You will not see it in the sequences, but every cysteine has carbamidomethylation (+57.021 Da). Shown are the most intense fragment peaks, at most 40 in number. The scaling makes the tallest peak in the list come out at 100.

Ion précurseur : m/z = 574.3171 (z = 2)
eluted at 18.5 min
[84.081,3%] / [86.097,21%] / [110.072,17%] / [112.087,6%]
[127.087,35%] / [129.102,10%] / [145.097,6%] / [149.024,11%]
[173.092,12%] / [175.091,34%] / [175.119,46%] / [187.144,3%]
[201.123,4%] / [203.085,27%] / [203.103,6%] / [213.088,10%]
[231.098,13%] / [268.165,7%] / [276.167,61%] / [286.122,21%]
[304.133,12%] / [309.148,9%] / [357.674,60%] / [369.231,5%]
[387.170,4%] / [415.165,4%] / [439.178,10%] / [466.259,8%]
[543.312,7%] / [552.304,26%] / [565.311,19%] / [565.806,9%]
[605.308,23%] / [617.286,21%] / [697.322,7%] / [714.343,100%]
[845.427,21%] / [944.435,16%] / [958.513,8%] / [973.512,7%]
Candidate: ATITRPTMTR
Probability: 90%
Chemical formula: C47H86N16O15S
Monoisotopic mass: 1146.6179 Da
Precursor mass error: +1.5 ppm
Intensity explained: 34%
Cleavages seen: 4 of 9
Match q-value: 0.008
Protein's organism: Frankia alni
Precursor neutral mass: 1146.620 Da
Stretches of unproven order: A1-T2, I3-R5, P6-M8
Ion assignments:
mz,ion
86.097,Imm-L/I
112.087,Imm-R-NH3
145.097,a(2)+
173.092,b(2)+
175.119,y(1)+
268.165,b(3)-H2O+
276.167,y(2)+
565.311,precursor-H2O++
565.806,precursor-NH3++
605.308,y(5)+
845.427,y(7)-NH3+
958.513,y(8)-NH3+
973.512,b(9)+
Likely co-fragmented peptide: AMTEPPEDTR [z=2] - b(2)+ 203.085, b(3)+ 304.133, y(5)+ 617.286, y(6)+ 714.343, y(8)+ 944.435

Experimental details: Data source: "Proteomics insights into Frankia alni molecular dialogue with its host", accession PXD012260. The sample derives from Frankia alni ACN14a. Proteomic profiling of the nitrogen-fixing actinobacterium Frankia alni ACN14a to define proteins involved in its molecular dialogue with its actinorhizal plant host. Conditions of this sample: strain: ACN14a. For digestion, trypsin was used. The instrument in this experiment was Q Exactive.